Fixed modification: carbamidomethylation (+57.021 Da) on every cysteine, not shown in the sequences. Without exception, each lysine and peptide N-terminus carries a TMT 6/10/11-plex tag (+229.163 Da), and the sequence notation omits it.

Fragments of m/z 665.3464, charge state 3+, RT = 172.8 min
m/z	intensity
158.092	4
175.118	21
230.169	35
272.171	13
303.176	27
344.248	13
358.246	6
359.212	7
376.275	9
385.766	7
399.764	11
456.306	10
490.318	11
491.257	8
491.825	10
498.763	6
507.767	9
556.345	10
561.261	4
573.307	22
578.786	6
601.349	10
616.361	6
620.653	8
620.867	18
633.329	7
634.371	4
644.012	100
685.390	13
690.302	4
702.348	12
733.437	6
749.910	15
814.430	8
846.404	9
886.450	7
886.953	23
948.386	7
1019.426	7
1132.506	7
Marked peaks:
* 175.118 = y1 +R
* 303.176 = y2 +Q
* 561.261 = y4 +EE
* 690.302 = y5 +E
* 948.386 = y7 +EE
* 1019.426 = y8 +A
* 1132.506 = y9 +L
* 358.246 = b2++ +KQ
* 158.092 = y1-NH3
* 644.012 = precursor-CH4SO+++
* 230.169 = intact tag
Suggested sequence: KQM(ox)LAEEEEEQR
Certainty: 0.99
Other contenders: none in contention
Mods: oxidation on M3
Elemental formula: C77[13C]8H142N20[15N]2O30S
Error: -0.9 ppm
Matched intensity: 43%
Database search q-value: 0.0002
From protein: Cilia- and flagella-associated protein 45 (CFAP45, A8I9E8)
Protein positions: 171-182
Precursor neutral mass: 1993.017 Da
Residues whose order the peaks leave open: K1-Q2

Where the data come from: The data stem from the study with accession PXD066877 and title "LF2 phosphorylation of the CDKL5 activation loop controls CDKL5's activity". The sample was obtained from Chlamydomonas reinhardtii. Experimental condition: method: TMT 6-plex, Q Exactive Plus. The protein sample was treated with trypsin for digestion. Fragmentation type: HCD.